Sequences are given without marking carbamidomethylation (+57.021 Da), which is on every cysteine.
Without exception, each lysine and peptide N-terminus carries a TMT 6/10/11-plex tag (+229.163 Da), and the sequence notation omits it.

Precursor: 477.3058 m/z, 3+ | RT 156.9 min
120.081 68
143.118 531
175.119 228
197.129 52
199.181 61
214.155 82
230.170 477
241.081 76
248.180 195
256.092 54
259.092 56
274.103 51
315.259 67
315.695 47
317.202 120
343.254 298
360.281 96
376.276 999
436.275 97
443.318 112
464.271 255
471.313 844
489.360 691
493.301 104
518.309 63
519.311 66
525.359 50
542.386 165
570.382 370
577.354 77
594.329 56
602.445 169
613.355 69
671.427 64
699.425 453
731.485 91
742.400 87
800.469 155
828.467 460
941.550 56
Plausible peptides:
- LQVEELLK (moderate, 80%)
- LQVEEILK (very low, 20%)
Fragment ions for the first candidate: 376.276 y1, 471.313 b2, 489.360 y2, 230.170 intact tag, 828.467 b5, 699.425 b4, 570.382 b3, 343.254 b1, 602.445 y3, 542.386 a3, 800.469 a5, 443.318 a2, 731.485 y4, 241.081 internal-EE-18, 315.259 a1, 671.427 a4, 941.550 b6, 259.092 internal-EE

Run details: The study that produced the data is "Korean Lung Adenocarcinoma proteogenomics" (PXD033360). The biological source of the sample is Homo sapiens. Sample details: material: lung tissue; clinical group: never-smoker lung adenocarcinoma without EGFR or ALK alteration; extract: tryptic peptides, high-pH reversed-phase fraction, global proteome; fraction: 5. Digestion of the proteins employed trypsin. The instrument was Q Exactive, and the fragmentation method was HCD.